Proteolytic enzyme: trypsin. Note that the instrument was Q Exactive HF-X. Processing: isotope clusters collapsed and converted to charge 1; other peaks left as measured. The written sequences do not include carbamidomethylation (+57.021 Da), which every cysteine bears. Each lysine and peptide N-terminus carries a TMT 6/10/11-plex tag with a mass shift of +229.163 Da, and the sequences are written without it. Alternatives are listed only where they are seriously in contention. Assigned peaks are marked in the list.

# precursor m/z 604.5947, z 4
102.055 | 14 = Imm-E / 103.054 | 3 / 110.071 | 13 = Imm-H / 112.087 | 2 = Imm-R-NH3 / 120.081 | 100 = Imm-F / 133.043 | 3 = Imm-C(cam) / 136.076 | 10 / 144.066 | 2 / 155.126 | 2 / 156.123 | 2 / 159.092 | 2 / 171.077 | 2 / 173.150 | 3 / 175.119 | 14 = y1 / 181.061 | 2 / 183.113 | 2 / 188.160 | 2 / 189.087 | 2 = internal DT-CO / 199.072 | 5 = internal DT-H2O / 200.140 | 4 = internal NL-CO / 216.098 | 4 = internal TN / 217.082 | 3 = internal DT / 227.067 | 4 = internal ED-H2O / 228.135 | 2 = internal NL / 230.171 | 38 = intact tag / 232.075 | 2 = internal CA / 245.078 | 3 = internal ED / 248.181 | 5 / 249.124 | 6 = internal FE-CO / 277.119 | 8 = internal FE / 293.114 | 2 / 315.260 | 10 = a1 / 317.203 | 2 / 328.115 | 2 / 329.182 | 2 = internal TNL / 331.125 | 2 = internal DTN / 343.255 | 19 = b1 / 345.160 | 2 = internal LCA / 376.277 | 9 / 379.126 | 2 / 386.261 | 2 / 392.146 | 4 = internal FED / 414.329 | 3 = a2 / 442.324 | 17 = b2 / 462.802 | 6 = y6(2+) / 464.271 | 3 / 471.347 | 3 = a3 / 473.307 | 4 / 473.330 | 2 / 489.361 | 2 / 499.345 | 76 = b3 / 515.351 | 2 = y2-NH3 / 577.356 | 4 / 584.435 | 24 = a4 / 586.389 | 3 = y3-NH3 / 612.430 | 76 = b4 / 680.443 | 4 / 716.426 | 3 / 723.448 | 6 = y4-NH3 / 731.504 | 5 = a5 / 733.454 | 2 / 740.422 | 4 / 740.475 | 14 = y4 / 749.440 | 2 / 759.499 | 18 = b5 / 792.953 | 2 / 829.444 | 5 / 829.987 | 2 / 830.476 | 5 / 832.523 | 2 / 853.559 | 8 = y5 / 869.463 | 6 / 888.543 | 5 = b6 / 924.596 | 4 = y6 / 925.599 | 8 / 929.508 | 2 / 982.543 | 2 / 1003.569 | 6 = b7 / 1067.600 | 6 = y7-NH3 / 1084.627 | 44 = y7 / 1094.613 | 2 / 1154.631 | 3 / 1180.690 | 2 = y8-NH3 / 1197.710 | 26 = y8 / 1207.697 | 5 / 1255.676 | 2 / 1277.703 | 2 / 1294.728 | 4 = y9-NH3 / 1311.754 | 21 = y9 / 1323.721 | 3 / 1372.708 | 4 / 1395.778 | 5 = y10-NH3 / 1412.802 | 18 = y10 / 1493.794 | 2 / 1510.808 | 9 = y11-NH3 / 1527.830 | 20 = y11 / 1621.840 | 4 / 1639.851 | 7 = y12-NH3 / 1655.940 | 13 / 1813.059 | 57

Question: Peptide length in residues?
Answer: A total of 17 residues.

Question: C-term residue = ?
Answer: Arginine, i.e. R.

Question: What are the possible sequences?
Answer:
#1 LVGLFEDTNLCAIHAKR: 99%

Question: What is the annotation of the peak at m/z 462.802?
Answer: The ion y6(2+) gives the peak at m/z 462.802; it corresponds to the last 6 residues (AIHAKR), charge 2+.

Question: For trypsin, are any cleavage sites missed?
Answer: It contains 1, located after K16.

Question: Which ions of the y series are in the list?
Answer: y1, y4, y5, y6, y7, y8, y9, y10 and y11.